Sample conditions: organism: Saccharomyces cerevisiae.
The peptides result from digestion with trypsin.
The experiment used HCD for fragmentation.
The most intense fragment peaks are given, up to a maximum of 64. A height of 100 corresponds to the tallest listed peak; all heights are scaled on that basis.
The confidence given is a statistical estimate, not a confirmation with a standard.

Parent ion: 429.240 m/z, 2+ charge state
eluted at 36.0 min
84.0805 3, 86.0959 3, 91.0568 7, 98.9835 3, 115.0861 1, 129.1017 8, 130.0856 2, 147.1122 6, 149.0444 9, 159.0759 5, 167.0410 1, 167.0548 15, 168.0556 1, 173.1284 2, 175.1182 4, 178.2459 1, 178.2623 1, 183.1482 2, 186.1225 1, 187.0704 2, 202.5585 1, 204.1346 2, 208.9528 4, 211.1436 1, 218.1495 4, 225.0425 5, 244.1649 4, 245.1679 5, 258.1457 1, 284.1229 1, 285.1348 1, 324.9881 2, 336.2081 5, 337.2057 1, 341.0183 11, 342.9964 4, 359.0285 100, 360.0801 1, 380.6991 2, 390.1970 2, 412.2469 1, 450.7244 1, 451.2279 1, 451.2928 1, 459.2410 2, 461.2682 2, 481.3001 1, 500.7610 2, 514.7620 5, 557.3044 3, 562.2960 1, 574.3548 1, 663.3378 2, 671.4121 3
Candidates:
  DAPIKADK [probable]
Modifications: none | Observed mass: 856.465 Da | Residues whose order the peaks leave open: D1-A2, K5-D7
Ions assigned: {"y1-H2O": 129.1017, "y1": 147.1122, "a2": 159.0759, "y6^2": 336.2081, "Imm-K-NH3": 84.0805, "y6": 671.4121, "Imm-L/I": 86.0959, "y1-NH3": 130.0856, "y4": 461.2682, "b2": 187.0704, "y5": 574.3548, "b3": 284.1229}